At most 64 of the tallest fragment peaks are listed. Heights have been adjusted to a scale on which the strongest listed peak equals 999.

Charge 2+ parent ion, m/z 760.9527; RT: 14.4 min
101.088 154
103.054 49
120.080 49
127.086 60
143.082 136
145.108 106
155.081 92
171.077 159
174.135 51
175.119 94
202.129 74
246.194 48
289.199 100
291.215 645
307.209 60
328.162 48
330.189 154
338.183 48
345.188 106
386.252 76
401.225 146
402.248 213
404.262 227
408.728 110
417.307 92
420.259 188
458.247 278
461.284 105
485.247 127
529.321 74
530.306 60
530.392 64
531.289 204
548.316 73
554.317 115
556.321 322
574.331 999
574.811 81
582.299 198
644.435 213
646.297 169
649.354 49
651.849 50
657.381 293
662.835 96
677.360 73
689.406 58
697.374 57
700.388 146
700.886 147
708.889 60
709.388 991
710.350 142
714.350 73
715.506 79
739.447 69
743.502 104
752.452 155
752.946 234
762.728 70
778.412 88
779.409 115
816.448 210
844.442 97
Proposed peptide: (+144.10)-K(+144.10)LNVTEQEK(+144.10) (high)
Modified residues: an iTRAQ 4-plex tag on the N-terminus, an iTRAQ 4-plex tag on K1 and an iTRAQ 4-plex tag on K9 | Chemical formula: C58[13C]9H117N16[15N]3O20 | Theoretical neutral mass: 1519.8935 Da | Precursor mass error: -1.8 ppm | Species: Homo sapiens | Neutral mass: 1519.891 Da | Order not shown by the fragments: none
Peak labels: 145.108 is tag ion, 291.215 is y1, 402.248 is y2-H2O, 417.307 is b1, 420.259 is y2, 530.306 is y3-H2O, 530.392 is b2, 531.289 is y3-NH3, 548.316 is y3, 644.435 is b3, 677.360 is y4, 715.506 is a4, 743.502 is b4, 778.412 is y5

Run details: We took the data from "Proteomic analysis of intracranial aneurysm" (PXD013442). Taxonomy: Homo sapiens. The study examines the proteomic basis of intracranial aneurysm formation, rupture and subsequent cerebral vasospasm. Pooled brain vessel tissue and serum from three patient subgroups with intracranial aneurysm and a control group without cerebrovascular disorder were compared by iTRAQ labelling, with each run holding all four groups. The peptides come from proteins digested with trypsin. Instrument used: LTQ Orbitrap. Fragmentation used: HCD.